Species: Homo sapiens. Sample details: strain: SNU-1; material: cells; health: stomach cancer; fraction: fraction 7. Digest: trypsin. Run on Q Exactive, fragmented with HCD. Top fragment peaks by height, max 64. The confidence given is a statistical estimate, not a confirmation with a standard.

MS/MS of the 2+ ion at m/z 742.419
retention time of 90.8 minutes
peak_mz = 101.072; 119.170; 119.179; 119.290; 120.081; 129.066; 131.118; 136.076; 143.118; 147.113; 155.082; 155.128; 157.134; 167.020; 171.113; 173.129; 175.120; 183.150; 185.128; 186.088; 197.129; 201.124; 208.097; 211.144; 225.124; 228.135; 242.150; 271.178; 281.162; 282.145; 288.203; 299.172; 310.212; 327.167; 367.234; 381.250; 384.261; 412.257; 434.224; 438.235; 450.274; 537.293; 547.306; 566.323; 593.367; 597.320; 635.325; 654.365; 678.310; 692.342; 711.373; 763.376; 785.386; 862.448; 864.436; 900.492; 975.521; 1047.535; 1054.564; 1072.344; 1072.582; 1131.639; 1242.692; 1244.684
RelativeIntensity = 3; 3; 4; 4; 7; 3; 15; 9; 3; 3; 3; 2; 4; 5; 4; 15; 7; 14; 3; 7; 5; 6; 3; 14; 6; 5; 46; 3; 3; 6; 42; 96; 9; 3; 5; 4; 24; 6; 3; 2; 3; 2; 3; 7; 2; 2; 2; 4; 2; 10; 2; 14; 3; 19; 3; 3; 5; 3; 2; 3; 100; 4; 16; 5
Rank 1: LQGLPIVAGTMDIR
How sure: 99%
Monoisotopic mass: 1482.8228 Da
Backbone bonds with an ion: 10 of 13
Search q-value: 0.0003
Protein: RNA-binding protein 12 (RBM12, Q9NTZ6)
Protein positions: 7-20
Species: Homo sapiens
Residues whose order the peaks leave open: L1-Q2, T10-D12
Annotation: 101.072 immonium Q, 129.066 int AG, 143.118 int GL-CO, 171.113 int GL, 175.120 y(1), 183.150 int LP-CO, 186.088 int QG, 211.144 int LP, 225.124 b(2)-NH3, 228.135 int VAG, 242.150 b(2), 271.178 a(3), 281.162 b(3)-H2O, 282.145 b(3)-NH3, 288.203 y(2), 299.172 b(3), 310.212 int PIV, 381.250 int GLPI, 384.261 a(4), 412.257 b(4), 635.325 y(5), 692.342 y(6), 763.376 y(7), 862.448 y(8), 975.521 y(9), 1054.564 y(10)-H2O, 1072.582 y(10), 1242.692 y(12)